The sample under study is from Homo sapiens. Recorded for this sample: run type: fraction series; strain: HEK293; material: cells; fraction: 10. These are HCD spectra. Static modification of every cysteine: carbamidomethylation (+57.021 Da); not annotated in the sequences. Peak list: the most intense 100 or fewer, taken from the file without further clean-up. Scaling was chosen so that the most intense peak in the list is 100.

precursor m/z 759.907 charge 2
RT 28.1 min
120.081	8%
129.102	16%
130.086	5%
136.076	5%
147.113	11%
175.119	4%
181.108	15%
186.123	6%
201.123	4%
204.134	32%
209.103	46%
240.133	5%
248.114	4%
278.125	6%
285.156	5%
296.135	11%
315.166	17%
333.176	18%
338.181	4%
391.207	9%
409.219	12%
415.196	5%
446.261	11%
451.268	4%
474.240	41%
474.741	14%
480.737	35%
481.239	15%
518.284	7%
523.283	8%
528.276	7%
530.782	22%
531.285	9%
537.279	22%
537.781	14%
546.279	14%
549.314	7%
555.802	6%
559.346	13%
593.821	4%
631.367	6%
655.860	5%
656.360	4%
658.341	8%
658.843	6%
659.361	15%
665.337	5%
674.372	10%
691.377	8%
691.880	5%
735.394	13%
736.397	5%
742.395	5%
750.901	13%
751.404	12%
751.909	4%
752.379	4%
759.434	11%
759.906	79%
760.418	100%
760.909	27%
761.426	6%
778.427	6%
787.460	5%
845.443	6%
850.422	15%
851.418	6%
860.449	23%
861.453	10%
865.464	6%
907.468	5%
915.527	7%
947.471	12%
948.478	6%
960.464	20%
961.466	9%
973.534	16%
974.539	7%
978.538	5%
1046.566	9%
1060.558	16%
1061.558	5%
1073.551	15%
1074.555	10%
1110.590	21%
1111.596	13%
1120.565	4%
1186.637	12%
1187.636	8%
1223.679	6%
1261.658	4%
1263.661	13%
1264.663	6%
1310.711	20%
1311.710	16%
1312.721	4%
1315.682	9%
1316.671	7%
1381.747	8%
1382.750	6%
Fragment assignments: precursor 2+ 759.91; b2 209.10; b8 2+ 480.74; y2 204.13; y7 860.45; b9 2+ 537.28; y9 1110.59; y11 1310.71; b8 960.46; y3 333.18; y3-H2O 315.17; y1-H2O 129.10; y8 973.53; y11 iso1 1311.71; b9 1073.55; a2 181.11; b8 2+ iso1 481.24; b6 659.36; b9 2+ iso1 537.78; b5 546.28; y9 iso1 1111.60; precursor-H2O 2+ 750.90; y5 559.35; precursor-H2O 2+ iso1 751.40; b10 1186.64; b4 409.22; y4 446.26; b3 296.14; y1 147.11; b9 iso1 1074.56; y7 iso1 861.45; y6 674.37; b11 1315.68; b4-H2O 391.21; b8 iso1 961.47; y12 1381.75; b11 2+ 658.34; y12 2+ 691.38; b10 iso1 1187.64; a5 518.28; y8 iso1 974.54; y12 iso1 1382.75; y10 1223.68; b11 2+ iso1 658.84; b7 845.44; a6 631.37; y9 2+ 555.80; b3-H2O 278.13; y2-H2O 186.12; int LWD 415.20; y11 2+ 655.86; y1-NH3 130.09; y12 2+ iso1 691.88; int SIH 338.18; int SIHL 451.27; b10 2+ 593.82; y11 iso2 1312.72; y11 2+ iso1 656.36; int SI 201.12; precursor-H2O 2+ iso2 751.91
First choice: HASIHLWDLLEGK
Reliability: 99%
Mods: none
Chemical formula: C70H107N19O19
Theoretical neutral mass: 1517.7991 Da
Bonds covered: 12 of 12
Protein: Caprin-1 (CAPRIN1, Q14444)
Position in protein: 209-221
Species: Homo sapiens
Observed mass: 1517.799 Da
Order not fixed by the main ion series: none